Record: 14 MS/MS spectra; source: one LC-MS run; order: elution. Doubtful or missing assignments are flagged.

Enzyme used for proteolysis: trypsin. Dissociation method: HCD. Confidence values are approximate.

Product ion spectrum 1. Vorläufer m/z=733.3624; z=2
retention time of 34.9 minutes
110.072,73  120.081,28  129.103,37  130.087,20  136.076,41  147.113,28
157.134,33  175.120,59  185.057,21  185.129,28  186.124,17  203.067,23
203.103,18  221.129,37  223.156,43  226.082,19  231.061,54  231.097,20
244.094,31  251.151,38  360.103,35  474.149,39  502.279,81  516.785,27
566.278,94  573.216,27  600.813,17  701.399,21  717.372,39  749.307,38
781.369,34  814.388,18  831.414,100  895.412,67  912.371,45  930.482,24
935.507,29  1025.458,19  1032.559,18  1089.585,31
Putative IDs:
1) HLLGENFAADYSK selected as M+1 (confidence 0.35)
2) KGPTEDEVASASFK (confidence 0.15)
Assigned peaks under the best match:
110.072,73[imm H]  120.081,28[imm F]  129.103,37[y1-H2O]  130.087,20[y1-NH3]  136.076,41[imm Y]  147.113,28[y1]
157.134,33[unknown]  175.120,59[unknown]  185.057,21[unknown]  185.129,28[unknown]  186.124,17[unknown]  203.067,23[unknown]
203.103,18[unknown]  221.129,37[unknown]  223.156,43[a2]  226.082,19[unknown]  231.061,54[unknown]  231.097,20[unknown]
244.094,31[unknown]  251.151,38[b2]  360.103,35[unknown]  474.149,39[unknown]  502.279,81[unknown]  516.785,27[unknown]
566.278,94[unknown]  573.216,27[unknown]  600.813,17[unknown]  701.399,21[unknown]  717.372,39[unknown]  749.307,38[unknown]
781.369,34[unknown]  814.388,18[unknown]  831.414,100[unknown]  895.412,67[unknown]  912.371,45[unknown]  930.482,24[unknown]
935.507,29[unknown]  1025.458,19[unknown]  1032.559,18[unknown]  1089.585,31[unknown]

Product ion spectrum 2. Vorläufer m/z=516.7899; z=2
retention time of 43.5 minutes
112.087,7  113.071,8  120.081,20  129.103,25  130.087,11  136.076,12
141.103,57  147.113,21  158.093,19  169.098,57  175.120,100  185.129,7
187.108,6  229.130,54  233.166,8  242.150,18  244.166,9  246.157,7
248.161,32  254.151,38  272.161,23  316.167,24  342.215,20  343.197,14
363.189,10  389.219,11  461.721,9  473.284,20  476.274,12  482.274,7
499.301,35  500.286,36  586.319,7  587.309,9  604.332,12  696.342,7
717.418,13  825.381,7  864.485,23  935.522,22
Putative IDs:
1) PAFIQLDTK (confidence 0.99)
Calculated mass: 1031.5651 Da | Precursor mass error: +0.1 ppm
Assigned peaks:
112.087,7[unknown]  113.071,8[unknown]  120.081,20[imm F]  129.103,25[y1-H2O]  130.087,11[y1-NH3]  136.076,12[unknown]
141.103,57[a2]  147.113,21[y1]  158.093,19[unknown]  169.098,57[b2]  175.120,100[unknown]  185.129,7[unknown]
187.108,6[unknown]  229.130,54[unknown]  233.166,8[unknown]  242.150,18[unknown]  244.166,9[unknown]  246.157,7[unknown]
248.161,32[y2]  254.151,38[unknown]  272.161,23[unknown]  316.167,24[b3]  342.215,20[unknown]  343.197,14[unknown]
363.189,10[y3]  389.219,11[internal FIQ]  461.721,9[unknown]  473.284,20[unknown]  476.274,12[y4]  482.274,7[unknown]
499.301,35[unknown]  500.286,36[unknown]  586.319,7[y5-H2O]  587.309,9[y5-NH3]  604.332,12[y5]  696.342,7[unknown]
717.418,13[y6]  825.381,7[unknown]  864.485,23[y7]  935.522,22[y8]

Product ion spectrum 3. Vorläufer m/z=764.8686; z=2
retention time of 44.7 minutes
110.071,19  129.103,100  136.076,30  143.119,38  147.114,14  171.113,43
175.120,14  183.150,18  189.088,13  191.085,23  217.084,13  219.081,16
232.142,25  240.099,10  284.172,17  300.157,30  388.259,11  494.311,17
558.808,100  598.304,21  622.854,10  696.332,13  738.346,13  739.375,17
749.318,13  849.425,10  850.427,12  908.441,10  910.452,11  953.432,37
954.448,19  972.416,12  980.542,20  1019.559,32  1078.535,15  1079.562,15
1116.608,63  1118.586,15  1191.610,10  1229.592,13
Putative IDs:
1) AVELYSQYDLN[Deamidated]GR (confidence 0.90)
Calculated mass: 1527.7205 Da | Precursor mass error: +1.4 ppm
Assigned peaks:
110.071,19[unknown]  129.103,100[unknown]  136.076,30[imm Y]  143.119,38[a2]  147.114,14[unknown]  171.113,43[b2]
175.120,14[y1]  183.150,18[unknown]  189.088,13[unknown]  191.085,23[unknown]  217.084,13[unknown]  219.081,16[unknown]
232.142,25[y2]  240.099,10[unknown]  284.172,17[unknown]  300.157,30[b3]  388.259,11[unknown]  494.311,17[unknown]
558.808,100[unknown]  598.304,21[unknown]  622.854,10[unknown]  696.332,13[unknown]  738.346,13[y6]  739.375,17[unknown]
749.318,13[unknown]  849.425,10[unknown]  850.427,12[unknown]  908.441,10[unknown]  910.452,11[unknown]  953.432,37[y8]
954.448,19[unknown]  972.416,12[unknown]  980.542,20[unknown]  1019.559,32[unknown]  1078.535,15[unknown]  1079.562,15[unknown]
1116.608,63[unknown]  1118.586,15[unknown]  1191.610,10[unknown]  1229.592,13[y10]

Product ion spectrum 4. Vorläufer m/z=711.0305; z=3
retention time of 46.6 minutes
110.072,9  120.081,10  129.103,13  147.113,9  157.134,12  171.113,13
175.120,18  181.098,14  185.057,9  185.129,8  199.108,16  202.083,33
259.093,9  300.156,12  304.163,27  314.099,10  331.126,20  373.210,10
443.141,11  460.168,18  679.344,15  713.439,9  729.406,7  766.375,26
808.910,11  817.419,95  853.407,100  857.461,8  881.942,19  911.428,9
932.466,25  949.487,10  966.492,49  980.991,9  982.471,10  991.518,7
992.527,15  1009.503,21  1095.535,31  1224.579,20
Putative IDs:
1) IGPTEPSELSIQQNAQGLAR, carrying a sodium ion in place of a proton (+21.982 Da) at an undetermined site (confidence 0.40)
Assigned peaks:
110.072,9[unknown]  120.081,10[unknown]  129.103,13[unknown]  147.113,9[unknown]  157.134,12[unknown]  171.113,13[b2]
175.120,18[y1]  181.098,14[unknown]  185.057,9[unknown]  185.129,8[unknown]  199.108,16[unknown]  202.083,33[unknown]
259.093,9[unknown]  300.156,12[unknown]  304.163,27[unknown]  314.099,10[unknown]  331.126,20[unknown]  373.210,10[unknown]
443.141,11[unknown]  460.168,18[unknown]  679.344,15[unknown]  713.439,9[unknown]  729.406,7[y7]  766.375,26[unknown]
808.910,11[y15-NH3^2+]  817.419,95[y15^2+]  853.407,100[unknown]  857.461,8[y8]  881.942,19[y16^2+]  911.428,9[unknown]
932.466,25[y17^2+]  949.487,10[unknown]  966.492,49[unknown]  980.991,9[y18^2+]  982.471,10[unknown]  991.518,7[unknown]
992.527,15[unknown]  1009.503,21[y19^2+]  1095.535,31[unknown]  1224.579,20[unknown]

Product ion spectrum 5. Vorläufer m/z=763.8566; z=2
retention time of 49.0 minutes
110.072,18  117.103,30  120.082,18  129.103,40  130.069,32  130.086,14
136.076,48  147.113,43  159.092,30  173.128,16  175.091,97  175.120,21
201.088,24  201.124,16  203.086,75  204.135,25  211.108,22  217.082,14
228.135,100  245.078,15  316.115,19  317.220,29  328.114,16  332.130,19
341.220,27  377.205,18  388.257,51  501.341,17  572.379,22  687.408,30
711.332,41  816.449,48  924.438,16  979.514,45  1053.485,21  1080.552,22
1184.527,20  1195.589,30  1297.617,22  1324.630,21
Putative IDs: none found

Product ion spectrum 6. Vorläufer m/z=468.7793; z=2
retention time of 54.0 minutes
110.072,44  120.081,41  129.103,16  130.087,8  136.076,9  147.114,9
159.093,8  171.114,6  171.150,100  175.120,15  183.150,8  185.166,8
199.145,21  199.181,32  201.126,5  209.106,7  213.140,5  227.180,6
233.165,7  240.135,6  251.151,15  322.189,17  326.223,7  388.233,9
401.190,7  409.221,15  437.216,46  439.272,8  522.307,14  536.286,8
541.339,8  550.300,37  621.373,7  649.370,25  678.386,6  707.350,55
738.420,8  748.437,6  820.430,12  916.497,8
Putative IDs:
1) VVDLAHLVA (confidence 0.35)
Assigned peaks:
110.072,44[imm H]  120.081,41[unknown]  129.103,16[unknown]  130.087,8[unknown]  136.076,9[unknown]  147.114,9[unknown]
159.093,8[unknown]  171.114,6[y2-H2O]  171.150,100[a2]  175.120,15[unknown]  183.150,8[unknown]  185.166,8[unknown]
199.145,21[b2]  199.181,32[unknown]  201.126,5[unknown]  209.106,7[unknown]  213.140,5[unknown]  227.180,6[unknown]
233.165,7[unknown]  240.135,6[unknown]  251.151,15[unknown]  322.189,17[internal LAH]  326.223,7[unknown]  388.233,9[unknown]
401.190,7[unknown]  409.221,15[unknown]  437.216,46[internal DLAH]  439.272,8[y4]  522.307,14[unknown]  536.286,8[unknown]
541.339,8[unknown]  550.300,37[unknown]  621.373,7[unknown]  649.370,25[unknown]  678.386,6[unknown]  707.350,55[unknown]
738.420,8[y7]  748.437,6[b7]  820.430,12[unknown]  916.497,8[unknown]

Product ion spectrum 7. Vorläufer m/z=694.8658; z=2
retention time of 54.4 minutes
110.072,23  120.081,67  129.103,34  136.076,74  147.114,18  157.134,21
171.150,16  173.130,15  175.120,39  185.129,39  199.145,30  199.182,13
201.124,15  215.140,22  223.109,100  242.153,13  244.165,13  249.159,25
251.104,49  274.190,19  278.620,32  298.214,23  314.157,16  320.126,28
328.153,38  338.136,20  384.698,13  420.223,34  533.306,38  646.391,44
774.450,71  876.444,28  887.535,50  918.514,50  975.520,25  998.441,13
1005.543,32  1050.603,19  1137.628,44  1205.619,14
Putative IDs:
1) SYSYLQLISSAR selected as M+1 (confidence 0.99)
Calculated mass: 1386.7143 Da
Assigned peaks:
110.072,23[unknown]  120.081,67[unknown]  129.103,34[unknown]  136.076,74[imm Y]  147.114,18[unknown]  157.134,21[unknown]
171.150,16[unknown]  173.130,15[internal IS-CO]  175.120,39[y1]  185.129,39[unknown]  199.145,30[unknown]  199.182,13[unknown]
201.124,15[internal IS]  215.140,22[unknown]  223.109,100[a2]  242.153,13[internal LQ]  244.165,13[unknown]  249.159,25[unknown]
251.104,49[b2]  274.190,19[unknown]  278.620,32[unknown]  298.214,23[unknown]  314.157,16[unknown]  320.126,28[b3-H2O]
328.153,38[unknown]  338.136,20[b3]  384.698,13[unknown]  420.223,34[y4]  533.306,38[y5]  646.391,44[y6]
774.450,71[y7]  876.444,28[unknown]  887.535,50[y8]  918.514,50[unknown]  975.520,25[unknown]  998.441,13[unknown]
1005.543,32[unknown]  1050.603,19[y9]  1137.628,44[y10]  1205.619,14[unknown]

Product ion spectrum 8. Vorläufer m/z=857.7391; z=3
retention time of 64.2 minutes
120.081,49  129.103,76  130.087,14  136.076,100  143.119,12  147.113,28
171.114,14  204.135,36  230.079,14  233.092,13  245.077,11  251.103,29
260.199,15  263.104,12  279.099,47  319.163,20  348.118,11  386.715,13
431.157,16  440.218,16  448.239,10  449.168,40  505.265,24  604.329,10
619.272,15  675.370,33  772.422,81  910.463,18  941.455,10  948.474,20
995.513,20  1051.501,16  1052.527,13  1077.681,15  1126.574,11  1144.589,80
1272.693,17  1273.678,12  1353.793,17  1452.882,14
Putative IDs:
1) NN[Deamidated]AGFPHNVVFDEDEIPAGVDVSK (confidence 0.45)
2) N[Deamidated]NAGFPHNVVFDEDEIPAGVDVSK (confidence 0.40)
Assigned peaks under the best match:
120.081,49[imm F]  129.103,76[y1-H2O]  130.087,14[y1-NH3]  136.076,100[unknown]  143.119,12[unknown]  147.113,28[y1]
171.114,14[unknown]  204.135,36[unknown]  230.079,14[b2]  233.092,13[unknown]  245.077,11[unknown]  251.103,29[unknown]
260.199,15[unknown]  263.104,12[unknown]  279.099,47[unknown]  319.163,20[unknown]  348.118,11[unknown]  386.715,13[y8^2+]
431.157,16[unknown]  440.218,16[internal PAGVD]  448.239,10[y4]  449.168,40[unknown]  505.265,24[unknown]  604.329,10[y6]
619.272,15[unknown]  675.370,33[y7]  772.422,81[y8]  910.463,18[unknown]  941.455,10[unknown]  948.474,20[unknown]
995.513,20[unknown]  1051.501,16[b10]  1052.527,13[unknown]  1077.681,15[unknown]  1126.574,11[unknown]  1144.589,80[unknown]
1272.693,17[unknown]  1273.678,12[unknown]  1353.793,17[unknown]  1452.882,14[unknown]

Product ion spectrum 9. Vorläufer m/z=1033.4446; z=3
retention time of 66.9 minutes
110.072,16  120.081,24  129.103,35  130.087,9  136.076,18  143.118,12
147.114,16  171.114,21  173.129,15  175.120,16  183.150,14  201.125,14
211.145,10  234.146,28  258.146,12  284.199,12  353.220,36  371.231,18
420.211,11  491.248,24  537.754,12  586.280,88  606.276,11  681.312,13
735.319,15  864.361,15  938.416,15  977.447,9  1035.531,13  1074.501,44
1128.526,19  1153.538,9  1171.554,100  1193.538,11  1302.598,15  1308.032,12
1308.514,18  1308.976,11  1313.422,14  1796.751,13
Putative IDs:
1) LGLSIDEDEEAAEADTDMPPLEEDAGESK, carrying a sodium ion in place of a proton (+21.982 Da) at an undetermined site (confidence 0.90)
Assigned peaks:
110.072,16[unknown]  120.081,24[unknown]  129.103,35[y1-H2O]  130.087,9[y1-NH3]  136.076,18[unknown]  143.118,12[a2]
147.114,16[y1]  171.114,21[b2]  173.129,15[internal LS-CO]  175.120,16[unknown]  183.150,14[internal PL-CO]  201.125,14[internal LS]
211.145,10[internal PL]  234.146,28[y2]  258.146,12[internal GLS]  284.199,12[b3]  353.220,36[b4-H2O]  371.231,18[b4]
420.211,11[y4]  491.248,24[y5]  537.754,12[y10^2+]  586.280,88[y11^2+]  606.276,11[y6]  681.312,13[internal PPLEED]
735.319,15[y7]  864.361,15[y8]  938.416,15[unknown]  977.447,9[y9]  1035.531,13[unknown]  1074.501,44[y10]
1128.526,19[unknown]  1153.538,9[y11-H2O]  1171.554,100[y11]  1193.538,11[unknown]  1302.598,15[y12]  1308.032,12[unknown]
1308.514,18[unknown]  1308.976,11[unknown]  1313.422,14[unknown]  1796.751,13[b17]

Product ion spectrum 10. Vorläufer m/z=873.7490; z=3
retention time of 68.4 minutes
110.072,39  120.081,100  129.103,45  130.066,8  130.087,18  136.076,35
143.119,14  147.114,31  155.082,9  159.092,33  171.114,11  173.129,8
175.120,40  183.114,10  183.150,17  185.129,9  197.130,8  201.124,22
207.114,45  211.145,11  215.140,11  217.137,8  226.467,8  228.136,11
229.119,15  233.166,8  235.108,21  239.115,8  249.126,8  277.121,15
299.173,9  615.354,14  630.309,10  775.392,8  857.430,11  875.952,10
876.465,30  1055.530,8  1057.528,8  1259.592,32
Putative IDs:
1) SFFEANLALTEHPPSFSFYDATK (confidence 0.50)
Assigned peaks:
110.072,39[imm H]  120.081,100[imm F]  129.103,45[y1-H2O]  130.066,8[unknown]  130.087,18[y1-NH3]  136.076,35[imm Y]
143.119,14[unknown]  147.114,31[y1]  155.082,9[unknown]  159.092,33[unknown]  171.114,11[unknown]  173.129,8[unknown]
175.120,40[unknown]  183.114,10[unknown]  183.150,17[unknown]  185.129,9[internal LA]  197.130,8[internal LT-H2O]  201.124,22[unknown]
207.114,45[a2]  211.145,11[unknown]  215.140,11[internal LT]  217.137,8[unknown]  226.467,8[unknown]  228.136,11[internal NL]
229.119,15[unknown]  233.166,8[unknown]  235.108,21[b2]  239.115,8[unknown]  249.126,8[unknown]  277.121,15[unknown]
299.173,9[internal ANL]  615.354,14[unknown]  630.309,10[y11^2+]  775.392,8[unknown]  857.430,11[unknown]  875.952,10[unknown]
876.465,30[unknown]  1055.530,8[unknown]  1057.528,8[unknown]  1259.592,32[y11]

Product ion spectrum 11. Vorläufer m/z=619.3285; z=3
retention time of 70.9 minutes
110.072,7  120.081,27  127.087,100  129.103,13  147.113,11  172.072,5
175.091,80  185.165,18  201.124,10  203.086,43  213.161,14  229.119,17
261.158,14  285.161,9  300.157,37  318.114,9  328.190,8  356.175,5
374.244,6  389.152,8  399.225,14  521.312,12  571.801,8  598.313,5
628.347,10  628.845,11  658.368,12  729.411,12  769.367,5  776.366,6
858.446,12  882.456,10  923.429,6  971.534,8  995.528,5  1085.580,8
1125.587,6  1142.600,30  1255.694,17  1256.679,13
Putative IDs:
1) AMADLVLGNLEAHFLNK (confidence 0.99)
Calculated mass: 1854.9662 Da | Precursor mass error: -1.4 ppm
Assigned peaks:
110.072,7[imm H]  120.081,27[imm F]  127.087,100[unknown]  129.103,13[y1-H2O]  147.113,11[y1]  172.072,5[internal GN]
175.091,80[a2]  185.165,18[internal LV-CO]  201.124,10[internal DL-CO]  203.086,43[b2]  213.161,14[internal LV]  229.119,17[internal DL]
261.158,14[y2]  285.161,9[unknown]  300.157,37[internal ADL]  318.114,9[internal MAD]  328.190,8[internal DLV]  356.175,5[internal AHF]
374.244,6[y3]  389.152,8[b4]  399.225,14[internal ADLV]  521.312,12[y4]  571.801,8[y10^2+]  598.313,5[unknown]
628.347,10[y11^2+]  628.845,11[y11^2+ M+1]  658.368,12[y5]  729.411,12[y6]  769.367,5[unknown]  776.366,6[unknown]
858.446,12[y7]  882.456,10[unknown]  923.429,6[unknown]  971.534,8[y8]  995.528,5[unknown]  1085.580,8[y9]
1125.587,6[y10-NH3]  1142.600,30[y10]  1255.694,17[y11]  1256.679,13[unknown]

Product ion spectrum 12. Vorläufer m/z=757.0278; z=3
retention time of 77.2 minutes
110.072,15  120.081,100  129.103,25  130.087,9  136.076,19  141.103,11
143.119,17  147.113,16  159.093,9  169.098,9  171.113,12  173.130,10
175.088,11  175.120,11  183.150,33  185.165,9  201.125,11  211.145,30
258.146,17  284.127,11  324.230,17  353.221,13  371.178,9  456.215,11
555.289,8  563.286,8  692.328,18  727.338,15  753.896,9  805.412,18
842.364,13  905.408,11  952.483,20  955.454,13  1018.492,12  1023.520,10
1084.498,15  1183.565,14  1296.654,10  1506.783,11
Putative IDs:
1) GLMSLPADGSESTAFIEDW[Oxidation]VK (confidence 0.40)
Assigned peaks:
110.072,15[unknown]  120.081,100[imm F]  129.103,25[y1-H2O]  130.087,9[y1-NH3]  136.076,19[unknown]  141.103,11[unknown]
143.119,17[a2]  147.113,16[y1]  159.093,9[imm W]  169.098,9[unknown]  171.113,12[b2]  173.130,10[unknown]
175.088,11[unknown]  175.120,11[unknown]  183.150,33[unknown]  185.165,9[unknown]  201.125,11[unknown]  211.145,30[unknown]
258.146,17[unknown]  284.127,11[internal PAD]  324.230,17[unknown]  353.221,13[unknown]  371.178,9[b4-H2O]  456.215,11[unknown]
555.289,8[unknown]  563.286,8[y4]  692.328,18[y5]  727.338,15[unknown]  753.896,9[unknown]  805.412,18[y6]
842.364,13[unknown]  905.408,11[unknown]  952.483,20[y7]  955.454,13[unknown]  1018.492,12[unknown]  1023.520,10[y8]
1084.498,15[unknown]  1183.565,14[unknown]  1296.654,10[unknown]  1506.783,11[unknown]

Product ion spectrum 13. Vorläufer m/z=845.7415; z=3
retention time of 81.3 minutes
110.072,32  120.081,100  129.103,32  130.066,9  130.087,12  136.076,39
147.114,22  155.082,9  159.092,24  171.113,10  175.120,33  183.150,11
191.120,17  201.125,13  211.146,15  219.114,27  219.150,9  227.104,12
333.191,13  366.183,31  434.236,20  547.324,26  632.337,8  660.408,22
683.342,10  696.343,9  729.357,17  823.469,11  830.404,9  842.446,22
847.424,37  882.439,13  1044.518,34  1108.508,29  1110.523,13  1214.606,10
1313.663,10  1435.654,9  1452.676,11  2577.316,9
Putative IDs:
1) AFFVFGDSLVDN[Deamidated]GNNNYLITSAR (confidence 0.55)
2) AFFVFGDSLVDNGN[Deamidated]NNYLITSAR (confidence 0.15)
3) AFFVFGDSLVDNGNNN[Deamidated]YLITSAR (confidence 0.10)
4) AFFVFGDSLVDNGNN[Deamidated]NYLITSAR (confidence 0.10)
Assigned peaks under the best match:
110.072,32[unknown]  120.081,100[imm F]  129.103,32[unknown]  130.066,9[unknown]  130.087,12[unknown]  136.076,39[imm Y]
147.114,22[unknown]  155.082,9[unknown]  159.092,24[unknown]  171.113,10[unknown]  175.120,33[y1]  183.150,11[unknown]
191.120,17[a2]  201.125,13[internal SL]  211.146,15[unknown]  219.114,27[b2]  219.150,9[unknown]  227.104,12[unknown]
333.191,13[y3]  366.183,31[b3]  434.236,20[y4]  547.324,26[y5]  632.337,8[unknown]  660.408,22[y6]
683.342,10[unknown]  696.343,9[unknown]  729.357,17[unknown]  823.469,11[y7]  830.404,9[unknown]  842.446,22[unknown]
847.424,37[unknown]  882.439,13[unknown]  1044.518,34[unknown]  1108.508,29[unknown]  1110.523,13[unknown]  1214.606,10[unknown]
1313.663,10[unknown]  1435.654,9[y13-NH3]  1452.676,11[y13]  2577.316,9[unknown]

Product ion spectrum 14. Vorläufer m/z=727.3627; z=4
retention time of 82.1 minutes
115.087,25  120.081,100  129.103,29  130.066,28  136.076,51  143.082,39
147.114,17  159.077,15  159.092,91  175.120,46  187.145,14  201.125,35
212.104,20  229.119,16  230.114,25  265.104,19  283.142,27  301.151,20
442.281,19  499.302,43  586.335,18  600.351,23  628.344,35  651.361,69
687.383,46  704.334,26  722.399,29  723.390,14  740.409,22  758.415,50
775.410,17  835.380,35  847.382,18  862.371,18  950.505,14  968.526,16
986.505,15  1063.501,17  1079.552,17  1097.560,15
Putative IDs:
1) AASAAGTIM[Oxidation]TLSSWATSSVEE[Dehydrated]VASTGPGIR (confidence 0.30)
Assigned peaks:
115.087,25[a2]  120.081,100[unknown]  129.103,29[unknown]  130.066,28[unknown]  136.076,51[unknown]  143.082,39[b2]
147.114,17[unknown]  159.077,15[internal AS]  159.092,91[imm W]  175.120,46[y1]  187.145,14[unknown]  201.125,35[internal LS]
212.104,20[b3-H2O]  229.119,16[internal VE]  230.114,25[b3]  265.104,19[unknown]  283.142,27[b4-H2O]  301.151,20[b4]
442.281,19[y4]  499.302,43[y5]  586.335,18[unknown]  600.351,23[y6]  628.344,35[unknown]  651.361,69[unknown]
687.383,46[y7]  704.334,26[unknown]  722.399,29[unknown]  723.390,14[unknown]  740.409,22[y8-H2O]  758.415,50[y8]
775.410,17[unknown]  835.380,35[unknown]  847.382,18[unknown]  862.371,18[unknown]  950.505,14[y10-H2O]  968.526,16[y10]
986.505,15[b11-H2O]  1063.501,17[unknown]  1079.552,17[y11-H2O]  1097.560,15[y11]